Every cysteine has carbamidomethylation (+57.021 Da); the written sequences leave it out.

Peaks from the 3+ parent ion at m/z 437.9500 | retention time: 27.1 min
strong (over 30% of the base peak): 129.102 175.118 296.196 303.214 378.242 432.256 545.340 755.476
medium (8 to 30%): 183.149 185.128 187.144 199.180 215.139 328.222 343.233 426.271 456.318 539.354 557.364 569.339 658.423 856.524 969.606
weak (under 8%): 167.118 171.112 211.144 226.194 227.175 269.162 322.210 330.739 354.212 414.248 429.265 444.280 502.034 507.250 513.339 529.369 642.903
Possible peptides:
#1 KTLITPIIEKR (99%)
Calculated mass: 1310.8286 Da
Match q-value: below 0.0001
Taxon: Flavobacterium johnsoniae
Order not shown by the fragments: K1-L3
Identified fragments:
175.12	y1
183.15	int. PI-CO
187.14	int. TL-CO
199.18	int. LI-CO
211.14	int. PI
215.14	int. TL
227.18	int. LI
303.21	y2
328.22	int. TLI
343.23	b3
378.24	y6++
414.25	y3-H2O
432.26	y3
456.32	b4
529.37	a5
539.35	b5-H2O
545.34	y4
557.36	b5
658.42	y5
755.48	y6
856.52	y7
969.61	y8

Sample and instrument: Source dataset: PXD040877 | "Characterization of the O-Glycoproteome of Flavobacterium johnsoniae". The sample comes from Flavobacterium johnsoniae UW101. Sample conditions: strain: UW101; extract: SDS-PAGE gel bands, trypsin digest. Protease used: trypsin. Mass spectrometer: Orbitrap Fusion Lumos.